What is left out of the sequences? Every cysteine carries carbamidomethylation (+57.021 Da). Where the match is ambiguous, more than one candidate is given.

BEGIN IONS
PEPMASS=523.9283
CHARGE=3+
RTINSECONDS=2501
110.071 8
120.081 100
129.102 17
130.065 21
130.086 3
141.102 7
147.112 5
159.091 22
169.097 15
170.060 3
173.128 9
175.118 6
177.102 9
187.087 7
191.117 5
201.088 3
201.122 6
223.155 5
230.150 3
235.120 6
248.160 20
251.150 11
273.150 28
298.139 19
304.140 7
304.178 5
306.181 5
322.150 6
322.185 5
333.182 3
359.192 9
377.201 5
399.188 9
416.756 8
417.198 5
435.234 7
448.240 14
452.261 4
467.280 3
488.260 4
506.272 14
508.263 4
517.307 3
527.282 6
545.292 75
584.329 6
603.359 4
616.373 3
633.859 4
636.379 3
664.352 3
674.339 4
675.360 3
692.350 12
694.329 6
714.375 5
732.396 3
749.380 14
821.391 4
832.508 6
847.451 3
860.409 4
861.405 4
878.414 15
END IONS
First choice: SPHLAWEGFPAETK (confidence 99%)
Mods: none | Formula: C73H104N18O21 | Calculated monoisotopic mass: 1568.7623 Da | Intensity explained: 77% | Protein match: Phosphatidylethanolamine-binding protein (RAM_47020, A0A9R0P7W6) | Position in protein: 47-60 | Neutral mass: 1568.763 Da
Assignments: Imm-H at 110.071 | Imm-F at 120.081 | y1-H2O at 129.102 | y1-NH3 at 130.086 | int(PA-CO) at 141.102 | y1 at 147.112 | Imm-W at 159.091 | int(PA) at 169.097 | int(AE) at 201.088 | int(HL-CO) at 223.155 | y2-H2O at 230.150 | int(PH) at 235.120 | y2 at 248.160 | int(HL) at 251.150 | y5^2 at 273.150 | int(PAE) at 298.139 | b3-H2O at 304.140 | b3 at 322.150 | int(HLA) at 322.185 | y3-H2O at 359.192 | y3 at 377.201 | int(PAET) at 399.188 | b4 at 435.234 | y4 at 448.240 | b5-H2O at 488.260 | b5 at 506.272 | int(HLAW) at 508.263 | y5-H2O at 527.282 | y5 at 545.292 | a6 at 664.352 | b6-H2O at 674.339 | b6 at 692.350 | y7 at 749.380 | b7 at 821.391 | b8-H2O at 860.409 | y8-NH3 at 861.405 | b8 at 878.414

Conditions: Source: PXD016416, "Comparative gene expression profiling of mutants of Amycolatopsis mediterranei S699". Taxon: Amycolatopsis mediterranei S699. The sample: material: cells. Digestion enzyme: trypsin. Instrument | Q Exactive.